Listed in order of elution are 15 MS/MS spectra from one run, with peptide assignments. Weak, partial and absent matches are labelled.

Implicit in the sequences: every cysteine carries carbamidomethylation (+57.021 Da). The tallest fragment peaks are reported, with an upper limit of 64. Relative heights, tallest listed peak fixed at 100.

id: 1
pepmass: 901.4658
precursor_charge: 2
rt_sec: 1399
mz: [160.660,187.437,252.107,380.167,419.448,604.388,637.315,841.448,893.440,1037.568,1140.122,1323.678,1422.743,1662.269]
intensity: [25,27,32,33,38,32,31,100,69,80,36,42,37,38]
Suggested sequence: HNQVSAQPVPQEPSRK - very likely, 90%
Modifications: none; Molecular formula: C76H124N26O25; Backbone bonds with an ion: 6 of 15; Residues the ladder does not order: H1-N2, S5-A6, P8-V9, P10-K16
Peak labels: 841.448: y7 | 1037.568: y9 | 1323.678: y12 | 1422.743: y13 | 252.107: b2 | 380.167: b3 | 637.315: b6

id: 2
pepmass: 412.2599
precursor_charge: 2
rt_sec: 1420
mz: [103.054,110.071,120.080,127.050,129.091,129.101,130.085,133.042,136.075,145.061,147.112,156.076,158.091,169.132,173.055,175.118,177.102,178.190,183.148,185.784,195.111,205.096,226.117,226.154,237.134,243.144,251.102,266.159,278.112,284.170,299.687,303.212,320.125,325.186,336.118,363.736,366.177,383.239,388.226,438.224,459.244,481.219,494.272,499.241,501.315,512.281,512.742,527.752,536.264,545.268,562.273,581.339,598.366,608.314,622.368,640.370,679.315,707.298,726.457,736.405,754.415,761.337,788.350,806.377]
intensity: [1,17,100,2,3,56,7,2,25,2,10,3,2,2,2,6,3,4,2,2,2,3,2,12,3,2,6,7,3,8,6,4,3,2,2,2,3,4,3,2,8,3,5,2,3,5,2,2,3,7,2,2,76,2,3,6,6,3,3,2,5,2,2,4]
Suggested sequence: PKPINVR - very likely, 90%; PKPPRTK - long shot, 5%
More than one sequence is compatible with the scan.
Modifications: none; Molecular formula: C37H66N12O9; Backbone bonds with an ion: 5 of 6; Residues the ladder does not order: N5-V6
Peak labels under the best match: 175.118: y1 | 388.226: y3 | 501.315: y4 | 598.366: y5 | 299.687: y5 2+ | 726.457: y6 | 363.736: y6 2+ | 226.154: b2 | 158.091: y1-NH3 | 581.339: y5-NH3 | 325.186: internal-PIN
Apparently also in the isolation window: FGDYNKEVHK, charge 3, m/z 412.87; its peaks: 147.112: y1 | 205.096: b2 | 284.170: y2 | 320.125: b3 | 383.239: y3 | 512.281: y4 | 754.415: y6

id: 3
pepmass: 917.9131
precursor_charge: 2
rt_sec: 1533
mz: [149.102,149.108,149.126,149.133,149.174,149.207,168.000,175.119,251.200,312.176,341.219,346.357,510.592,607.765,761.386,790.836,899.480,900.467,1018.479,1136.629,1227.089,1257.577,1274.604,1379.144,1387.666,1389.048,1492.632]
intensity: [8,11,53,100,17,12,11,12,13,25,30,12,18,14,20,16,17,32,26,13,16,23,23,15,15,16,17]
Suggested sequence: SDLNMQQQEEEEKAR - very likely, 90%
Modifications: none; Molecular formula: C72H119N23O31S; Backbone bonds with an ion: 4 of 14; Residues the ladder does not order: S1-M5, Q8-E9, E10-A14
Peak labels: 175.119: y1 | 761.386: y6 | 1018.479: y8 | 1274.604: y10 | 1257.577: y10-NH3

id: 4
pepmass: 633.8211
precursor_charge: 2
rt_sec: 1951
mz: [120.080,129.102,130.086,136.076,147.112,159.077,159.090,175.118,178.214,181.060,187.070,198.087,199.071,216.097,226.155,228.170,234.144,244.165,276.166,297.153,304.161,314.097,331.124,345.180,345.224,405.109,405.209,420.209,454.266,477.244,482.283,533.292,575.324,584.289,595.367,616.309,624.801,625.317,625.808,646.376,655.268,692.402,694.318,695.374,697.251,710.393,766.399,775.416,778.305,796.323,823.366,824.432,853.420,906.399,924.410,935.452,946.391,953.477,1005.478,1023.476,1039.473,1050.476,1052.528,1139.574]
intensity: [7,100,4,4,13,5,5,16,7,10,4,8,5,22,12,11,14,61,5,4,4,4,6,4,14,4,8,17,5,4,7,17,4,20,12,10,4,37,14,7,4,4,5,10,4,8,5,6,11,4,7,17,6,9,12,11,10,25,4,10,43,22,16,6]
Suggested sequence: VKGEYDMTVPK - near certain, 99%
Modifications: none; Molecular formula: C56H91N13O18S; Backbone bonds with an ion: 8 of 10; Residues the ladder does not order: G3-E4, Y5-D6
Peak labels: 147.112: y1 | 244.165: y2 | 575.324: y5 | 853.420: y7 | 1039.473: y9 | 584.289: y10 2+ | 228.170: b2 | 823.366: b7 | 924.410: b8 | 1023.476: b9 | 129.102: y1-H2O | 130.086: y1-NH3 | 226.155: y2-H2O | 906.399: b8-H2O | 1005.478: b9-H2O | 625.317: precursor-NH3 2+ | 136.076: immonium Y

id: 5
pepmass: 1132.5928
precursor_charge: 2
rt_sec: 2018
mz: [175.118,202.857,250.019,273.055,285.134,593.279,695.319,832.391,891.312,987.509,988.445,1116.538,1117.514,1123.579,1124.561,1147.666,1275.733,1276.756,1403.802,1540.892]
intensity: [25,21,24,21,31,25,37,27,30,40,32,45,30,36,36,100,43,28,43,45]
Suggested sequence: HFVDSHHQKPVNAIIEHVR selected as M+1 - very likely, 90%
Modifications: none; Molecular formula: C101H155N33O27; Backbone bonds with an ion: 6 of 18; Residues the ladder does not order: H1-F2, V3-H6, P10-V18
Peak labels: 175.118: y1 | 1147.666: y10 | 1275.733: y11 | 1403.802: y12 | 1540.892: y13 | 285.134: b2 | 988.445: b8 | 1116.538: b9 | 1123.579: precursor-NH3 2+

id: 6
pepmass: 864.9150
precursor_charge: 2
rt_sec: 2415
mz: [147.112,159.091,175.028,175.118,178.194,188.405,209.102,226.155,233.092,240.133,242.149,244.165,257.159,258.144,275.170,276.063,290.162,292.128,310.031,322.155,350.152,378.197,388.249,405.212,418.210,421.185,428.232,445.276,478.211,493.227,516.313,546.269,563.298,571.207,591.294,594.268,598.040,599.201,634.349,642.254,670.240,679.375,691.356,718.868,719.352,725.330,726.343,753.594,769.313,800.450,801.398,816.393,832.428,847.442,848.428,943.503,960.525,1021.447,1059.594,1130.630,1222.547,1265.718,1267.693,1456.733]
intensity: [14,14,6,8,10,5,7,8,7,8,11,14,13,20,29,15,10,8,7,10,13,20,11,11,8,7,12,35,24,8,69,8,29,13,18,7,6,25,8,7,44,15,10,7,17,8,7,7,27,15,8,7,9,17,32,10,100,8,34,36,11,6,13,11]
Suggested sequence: DCWHAVPSQRPTFK - very likely, 90%
Modifications: only the fixed ones; Molecular formula: C77H113N23O21S; Backbone bonds with an ion: 6 of 13; Residues the ladder does not order: D1-C2, P7-F13
Peak labels: 147.112: y1 | 960.525: y8 | 1059.594: y9 | 1130.630: y10 | 1267.693: y11 | 634.349: y11 2+ | 276.063: b2 | 599.201: b4 | 670.240: b5 | 769.313: b6 | 943.503: y8-NH3 | 718.868: y12-NH3 2+ | 571.207: a4 | 159.091: immonium W

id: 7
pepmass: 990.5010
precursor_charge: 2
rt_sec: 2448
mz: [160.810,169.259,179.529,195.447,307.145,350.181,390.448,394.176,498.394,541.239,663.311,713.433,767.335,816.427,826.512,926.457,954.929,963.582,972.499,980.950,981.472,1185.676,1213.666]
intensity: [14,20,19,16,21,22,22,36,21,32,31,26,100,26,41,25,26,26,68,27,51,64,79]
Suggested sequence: RKVESIIHSYPEFSCK - very likely, 90%
Modifications: only the fixed ones; Molecular formula: C88H138N24O26S; Backbone bonds with an ion: 7 of 15; Residues the ladder does not order: R1-I6, S9-Y10, P11-E12, C15-K16
Peak labels: 307.145: y2 | 394.176: y3 | 541.239: y4 | 767.335: y6 | 713.433: b6 | 826.512: b7 | 963.582: b8 | 1213.666: b10 | 1185.676: a10

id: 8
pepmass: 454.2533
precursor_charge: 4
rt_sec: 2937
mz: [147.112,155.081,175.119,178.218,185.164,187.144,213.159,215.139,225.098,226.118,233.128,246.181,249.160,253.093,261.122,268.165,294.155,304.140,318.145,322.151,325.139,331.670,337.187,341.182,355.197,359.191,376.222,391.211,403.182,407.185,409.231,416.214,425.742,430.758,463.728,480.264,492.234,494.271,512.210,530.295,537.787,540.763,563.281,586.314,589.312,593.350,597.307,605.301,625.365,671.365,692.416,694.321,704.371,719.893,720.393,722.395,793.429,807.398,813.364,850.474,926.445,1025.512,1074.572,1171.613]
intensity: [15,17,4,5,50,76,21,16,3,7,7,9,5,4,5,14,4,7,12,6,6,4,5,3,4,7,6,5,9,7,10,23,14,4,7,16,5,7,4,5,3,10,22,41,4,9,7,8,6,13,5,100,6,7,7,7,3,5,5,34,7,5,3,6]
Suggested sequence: VIYPGLPSHPQHELVK - near certain, 99%
Modifications: none; Molecular formula: C85H132N22O22; Backbone bonds with an ion: 11 of 15; Residues the ladder does not order: V1-I2, P10-Q11, H12-L14
Peak labels: 147.112: y1 | 246.181: y2 | 625.365: y5 | 850.474: y7 | 425.742: y7 2+ | 494.271: y8 2+ | 1074.572: y9 | 537.787: y9 2+ | 1171.613: y10 | 586.314: y10 2+ | 391.211: y10 3+ | 671.365: y12 2+ | 719.893: y13 2+ | 480.264: y13 3+ | 213.159: b2 | 376.222: b3 | 530.295: b5 | 185.164: a2 | 268.165: internal-PGL | 304.140: internal-PSH-H2O | 318.145: internal-YPG | 322.151: internal-PSH | 355.197: internal-GLPS | 589.312: internal-PGLPSH | 605.301: internal-PQHEL | 704.371: internal-PQHELV | 720.393: y13 2+ M+1

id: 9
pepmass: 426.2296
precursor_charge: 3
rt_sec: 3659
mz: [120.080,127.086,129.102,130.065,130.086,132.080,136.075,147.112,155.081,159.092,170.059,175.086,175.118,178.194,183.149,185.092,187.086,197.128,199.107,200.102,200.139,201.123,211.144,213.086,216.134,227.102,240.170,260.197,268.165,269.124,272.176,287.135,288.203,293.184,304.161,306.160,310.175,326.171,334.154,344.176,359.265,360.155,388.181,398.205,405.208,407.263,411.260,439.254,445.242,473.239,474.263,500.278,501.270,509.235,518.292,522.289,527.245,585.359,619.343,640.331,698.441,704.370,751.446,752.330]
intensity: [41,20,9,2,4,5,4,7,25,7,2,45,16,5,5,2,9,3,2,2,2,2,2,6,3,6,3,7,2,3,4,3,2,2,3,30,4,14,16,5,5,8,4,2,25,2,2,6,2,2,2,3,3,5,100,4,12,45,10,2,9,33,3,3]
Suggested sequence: EASKEIPDFLK - near certain, 99%
Modifications: none; Molecular formula: C58H93N13O19; Backbone bonds with an ion: 5 of 10; Residues the ladder does not order: E1-I6
Peak labels: 147.112: y1 | 260.197: y2 | 407.263: y3 | 522.289: y4 | 619.343: y5 | 310.175: y5 2+ | 129.102: y1-H2O | 130.086: y1-NH3 | 398.205: b4-H2O | 527.245: b5-H2O | 640.331: b6-H2O | 120.080: immonium F

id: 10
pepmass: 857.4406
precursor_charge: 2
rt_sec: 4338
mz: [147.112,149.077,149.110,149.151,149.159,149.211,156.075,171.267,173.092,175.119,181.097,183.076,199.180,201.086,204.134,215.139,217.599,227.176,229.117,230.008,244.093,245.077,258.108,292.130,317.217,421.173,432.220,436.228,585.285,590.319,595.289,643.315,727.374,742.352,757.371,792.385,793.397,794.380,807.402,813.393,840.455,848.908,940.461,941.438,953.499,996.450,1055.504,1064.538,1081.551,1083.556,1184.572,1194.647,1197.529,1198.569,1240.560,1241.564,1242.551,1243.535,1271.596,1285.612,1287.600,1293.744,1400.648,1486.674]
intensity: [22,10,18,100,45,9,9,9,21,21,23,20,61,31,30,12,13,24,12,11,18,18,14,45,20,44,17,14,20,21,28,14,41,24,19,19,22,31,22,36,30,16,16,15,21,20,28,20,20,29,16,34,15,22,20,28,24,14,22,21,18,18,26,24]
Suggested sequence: YQEVIQELAQVEHK - very likely, 90%
Modifications: none; Molecular formula: C76H120N20O25; Backbone bonds with an ion: 6 of 13; Residues the ladder does not order: Y1-Q2, E7-H13
Peak labels: 147.112: y1 | 953.499: y8 | 1081.551: y9 | 1194.647: y10 | 292.130: b2 | 421.173: b3 | 1064.538: y9-NH3 | 1184.572: b10-H2O

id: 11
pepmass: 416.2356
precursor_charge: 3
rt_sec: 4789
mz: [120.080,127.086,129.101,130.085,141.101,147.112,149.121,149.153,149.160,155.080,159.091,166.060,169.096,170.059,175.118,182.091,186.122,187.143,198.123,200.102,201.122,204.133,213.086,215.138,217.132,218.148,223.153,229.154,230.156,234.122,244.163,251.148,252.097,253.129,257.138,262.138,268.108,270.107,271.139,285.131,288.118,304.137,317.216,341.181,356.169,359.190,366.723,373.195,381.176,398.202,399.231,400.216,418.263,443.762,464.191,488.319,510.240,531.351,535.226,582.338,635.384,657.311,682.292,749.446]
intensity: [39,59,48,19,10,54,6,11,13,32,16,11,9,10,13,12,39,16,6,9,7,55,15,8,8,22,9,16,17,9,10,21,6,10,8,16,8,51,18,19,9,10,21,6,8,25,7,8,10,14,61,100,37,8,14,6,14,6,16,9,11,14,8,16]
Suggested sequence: NVFHAFITIGK - near certain, 99%
Modifications: none; Molecular formula: C60H91N15O14; Backbone bonds with an ion: 7 of 10; Residues the ladder does not order: N1-F3, A5-F6
Peak labels: 147.112: y1 | 204.133: y2 | 317.216: y3 | 418.263: y4 | 531.351: y5 | 749.446: y7 | 443.762: y8 2+ | 129.101: y1-H2O | 130.085: y1-NH3 | 201.122: y4-NH3 2+ | 186.122: a2 | 356.169: internal-FHA | 120.080: immonium F

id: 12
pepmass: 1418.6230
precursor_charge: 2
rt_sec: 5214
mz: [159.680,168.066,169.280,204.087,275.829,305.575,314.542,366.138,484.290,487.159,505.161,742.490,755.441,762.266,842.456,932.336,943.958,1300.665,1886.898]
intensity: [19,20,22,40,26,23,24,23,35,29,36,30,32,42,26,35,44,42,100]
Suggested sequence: [Acetyl]-MEDSQETSPSSNNSSEELSSALHLSK - toss-up, 60%; another sequence or form - toss-up, 40%
Peak labels: 484.290: y4 | 755.441: y7 | 1300.665: y12 | 1886.898: y18 | 943.958: y18 2+ | 505.161: b4 | 762.266: b6 | 487.159: b4-H2O | 932.336: b8-H2O

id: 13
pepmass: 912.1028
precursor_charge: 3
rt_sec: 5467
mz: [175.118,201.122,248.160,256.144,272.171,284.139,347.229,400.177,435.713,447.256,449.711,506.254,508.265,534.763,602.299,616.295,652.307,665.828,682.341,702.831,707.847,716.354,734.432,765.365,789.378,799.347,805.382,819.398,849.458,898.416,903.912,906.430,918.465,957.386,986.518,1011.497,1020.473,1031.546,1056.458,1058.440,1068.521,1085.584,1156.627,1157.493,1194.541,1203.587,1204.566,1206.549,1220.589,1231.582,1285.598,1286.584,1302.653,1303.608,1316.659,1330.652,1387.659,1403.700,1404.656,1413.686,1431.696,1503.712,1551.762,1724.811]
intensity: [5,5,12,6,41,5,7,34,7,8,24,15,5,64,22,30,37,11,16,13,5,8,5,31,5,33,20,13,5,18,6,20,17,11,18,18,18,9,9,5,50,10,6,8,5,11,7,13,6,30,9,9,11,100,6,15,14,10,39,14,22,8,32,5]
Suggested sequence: DRHFAGDVLGYVTPWNSHGYDVTK - near certain, 99%
Modifications: none; Molecular formula: C124H176N34O37; Backbone bonds with an ion: 14 of 23; Residues the ladder does not order: D1-D7, G19-D21, T23-K24
Peak labels: 248.160: y2 | 347.229: y3 | 682.341: y6 | 819.398: y7 | 906.430: y8 | 1020.473: y9 | 1206.549: y10 | 1303.608: y11 | 652.307: y11 2+ | 1404.656: y12 | 702.831: y12 2+ | 1503.712: y13 | 799.347: b7 | 400.177: b7 2+ | 898.416: b8 | 449.711: b8 2+ | 1011.497: b9 | 506.254: b9 2+ | 1068.521: b10 | 534.763: b10 2+ | 1231.582: b11 | 616.295: b11 2+ | 1330.652: b12 | 665.828: b12 2+ | 1431.696: b13 | 716.354: b13 2+ | 1194.541: b21 2+ | 1285.598: y11-H2O | 1286.584: y11-NH3 | 1413.686: b13-H2O | 1203.587: a11 | 1302.653: a12 | 1403.700: a13 | 201.122: internal-VT | 256.144: internal-PW-CO | 284.139: internal-PW
Apparently also in the isolation window: SCSSSCAVHDLIFWR, charge 2, m/z 912.91; its peaks: 175.118: y1 | 508.265: y3 | 734.432: y5 | 849.458: y6 | 986.518: y7 | 1085.584: y8 | 1156.627: y9 | 1316.659: y10

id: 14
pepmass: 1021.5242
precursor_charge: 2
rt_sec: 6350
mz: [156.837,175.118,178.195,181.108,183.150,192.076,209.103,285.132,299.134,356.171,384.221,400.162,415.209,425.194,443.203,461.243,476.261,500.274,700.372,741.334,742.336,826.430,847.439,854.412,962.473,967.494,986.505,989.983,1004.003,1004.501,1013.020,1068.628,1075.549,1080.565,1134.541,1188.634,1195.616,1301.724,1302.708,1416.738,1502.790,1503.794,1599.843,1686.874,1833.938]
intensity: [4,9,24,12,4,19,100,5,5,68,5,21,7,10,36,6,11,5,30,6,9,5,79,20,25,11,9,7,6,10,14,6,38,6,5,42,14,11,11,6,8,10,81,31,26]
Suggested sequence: AHFSPSNIILDFPAAGSAAR - near certain, 99%
Modifications: none; Molecular formula: C92H140N26O27; Backbone bonds with an ion: 12 of 19; Residues the ladder does not order: A1-H2, S6-N7, P13-A15, G16-A19
Peak labels: 175.118: y1 | 461.243: y5 | 700.372: y8 | 847.439: y9 | 962.473: y10 | 1075.549: y11 | 1188.634: y12 | 1301.724: y13 | 1502.790: y15 | 1599.843: y16 | 1686.874: y17 | 1833.938: y18 | 209.103: b2 | 356.171: b3 | 443.203: b4 | 741.334: b7 | 854.412: b8 | 967.494: b9 | 1195.616: b11 | 425.194: b4-H2O | 181.108: a2 | 415.209: a4 | 1013.020: precursor-NH3 2+ | 285.132: internal-HF | 299.134: internal-PSN | 1503.794: y15 M+1

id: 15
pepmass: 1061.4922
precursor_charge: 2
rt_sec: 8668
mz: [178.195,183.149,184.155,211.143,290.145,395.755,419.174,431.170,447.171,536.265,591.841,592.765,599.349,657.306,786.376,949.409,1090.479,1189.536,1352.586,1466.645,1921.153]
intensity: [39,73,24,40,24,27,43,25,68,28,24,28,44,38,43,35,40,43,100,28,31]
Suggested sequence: [Gln->pyro-Glu]-QMGFPLIYVEAEQVEDDR - very likely, 90%
Modifications: cyclisation to pyroglutamate on the N-terminus; Molecular formula: C94H140N22O32S; Backbone bonds with an ion: 6 of 17; Residues the ladder does not order: Q1-F4, P5-L6, E10-D16, D17-R18
Peak labels: 290.145: y2 | 1090.479: y9 | 1189.536: y10 | 1352.586: y11 | 447.171: b4 | 657.306: b6 | 419.174: a4

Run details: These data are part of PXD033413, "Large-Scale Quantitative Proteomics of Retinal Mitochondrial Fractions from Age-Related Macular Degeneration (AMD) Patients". Sample from Homo sapiens. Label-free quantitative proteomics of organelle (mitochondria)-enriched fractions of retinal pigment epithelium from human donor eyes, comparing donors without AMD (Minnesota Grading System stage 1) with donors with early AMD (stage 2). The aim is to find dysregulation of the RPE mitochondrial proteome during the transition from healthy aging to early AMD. Sample details: material: retinal pigment epithelium, organelle-enriched fraction; clinical group: early AMD (Minnesota Grading System stage 2). The protease here was trypsin. MS used: Orbitrap Fusion Lumos.